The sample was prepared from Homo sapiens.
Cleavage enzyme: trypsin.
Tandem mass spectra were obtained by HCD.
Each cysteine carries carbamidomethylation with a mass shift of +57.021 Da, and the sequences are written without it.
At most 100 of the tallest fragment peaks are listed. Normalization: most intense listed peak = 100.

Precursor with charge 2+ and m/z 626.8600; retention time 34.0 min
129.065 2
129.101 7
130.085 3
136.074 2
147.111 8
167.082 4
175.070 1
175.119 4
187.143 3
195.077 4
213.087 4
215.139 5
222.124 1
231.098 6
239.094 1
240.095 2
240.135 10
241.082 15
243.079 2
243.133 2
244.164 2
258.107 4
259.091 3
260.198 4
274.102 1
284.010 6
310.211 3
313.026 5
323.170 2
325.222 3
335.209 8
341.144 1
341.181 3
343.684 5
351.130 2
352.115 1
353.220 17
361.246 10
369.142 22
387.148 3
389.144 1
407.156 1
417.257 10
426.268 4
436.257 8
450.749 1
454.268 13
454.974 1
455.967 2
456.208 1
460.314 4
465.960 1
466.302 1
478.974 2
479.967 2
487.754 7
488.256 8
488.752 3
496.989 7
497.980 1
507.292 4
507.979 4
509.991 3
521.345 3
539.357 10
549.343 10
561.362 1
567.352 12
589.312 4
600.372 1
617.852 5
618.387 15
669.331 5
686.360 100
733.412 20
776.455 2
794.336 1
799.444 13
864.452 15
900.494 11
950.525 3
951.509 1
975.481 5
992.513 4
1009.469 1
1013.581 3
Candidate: (pyro)-QKLTLPGDKNR, probability 99%
Modified residues: cyclisation to pyroglutamate on the N-terminus
Theoretical neutral mass: 1251.6935 Da
Error: +9.5 ppm
Matched intensity: 49%
Backbone bonds with an ion: 7 of 10
Source protein: Zinc finger C3H1 domain-containing protein (ZFC3H1, O60293)
Organism: Homo sapiens
Matched peaks:
y1 +R: 175.119
y3 +KN: 417.257
y5 +GD: 589.312
y6 +P: 686.360
y6²⁺: 343.684
y7 +L: 799.444
y8 +T: 900.494
y8²⁺: 450.749
y9 +L: 1013.581
y9²⁺: 507.292
b2 +(pyro)-QK: 240.135
b3 +L: 353.220
b4 +T: 454.268
b5 +L: 567.352
y6-NH3: 669.331
b2-H2O: 222.124
b3-H2O: 335.209
b4-H2O: 436.257
b5-H2O: 549.343
a3: 325.222
a5: 539.357
precursor-H2O²⁺: 617.852
internal LT: 215.139